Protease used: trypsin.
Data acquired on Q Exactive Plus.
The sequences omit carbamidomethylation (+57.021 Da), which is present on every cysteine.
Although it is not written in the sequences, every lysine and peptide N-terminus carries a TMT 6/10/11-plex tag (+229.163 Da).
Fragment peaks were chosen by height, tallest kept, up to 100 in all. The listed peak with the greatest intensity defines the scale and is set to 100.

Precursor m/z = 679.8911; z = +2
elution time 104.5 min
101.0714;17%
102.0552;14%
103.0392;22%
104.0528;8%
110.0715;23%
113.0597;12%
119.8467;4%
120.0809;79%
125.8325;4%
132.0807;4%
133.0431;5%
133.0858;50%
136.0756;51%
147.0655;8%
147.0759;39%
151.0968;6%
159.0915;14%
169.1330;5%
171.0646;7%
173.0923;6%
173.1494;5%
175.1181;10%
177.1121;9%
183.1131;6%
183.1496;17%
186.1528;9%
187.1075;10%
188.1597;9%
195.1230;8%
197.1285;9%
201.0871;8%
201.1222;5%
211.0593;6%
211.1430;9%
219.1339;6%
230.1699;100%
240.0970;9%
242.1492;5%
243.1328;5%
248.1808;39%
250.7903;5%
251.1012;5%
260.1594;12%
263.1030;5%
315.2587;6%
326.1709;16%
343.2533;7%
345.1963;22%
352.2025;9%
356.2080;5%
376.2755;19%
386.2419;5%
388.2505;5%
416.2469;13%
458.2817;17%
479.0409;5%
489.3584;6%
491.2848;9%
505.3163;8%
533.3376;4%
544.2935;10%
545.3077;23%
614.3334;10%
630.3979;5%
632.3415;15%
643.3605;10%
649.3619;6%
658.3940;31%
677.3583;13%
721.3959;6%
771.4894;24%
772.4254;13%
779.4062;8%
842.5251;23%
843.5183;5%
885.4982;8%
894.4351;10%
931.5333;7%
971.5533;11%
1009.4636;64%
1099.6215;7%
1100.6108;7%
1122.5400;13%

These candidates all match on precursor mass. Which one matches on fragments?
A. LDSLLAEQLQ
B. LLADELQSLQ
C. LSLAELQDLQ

A, which is LDSLLAEQLQ. Matched b and y ions per candidate: 10 for A, 4 for B and 4 for C.

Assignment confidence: 99%
Matched peaks: 101.0714 -> imm(Q), 102.0552 -> imm(E), 147.0759 -> y1, 230.1699 -> whole tag, 242.1492 -> y2-H2O, 243.1328 -> y2-NH3, 260.1594 -> y2, 315.2587 -> a1, 343.2533 -> b1, 458.2817 -> b2, 545.3077 -> b3, 630.3979 -> a4, 658.3940 -> b4, 771.4894 -> b5, 842.5251 -> b6, 971.5533 -> b7, 1099.6215 -> b8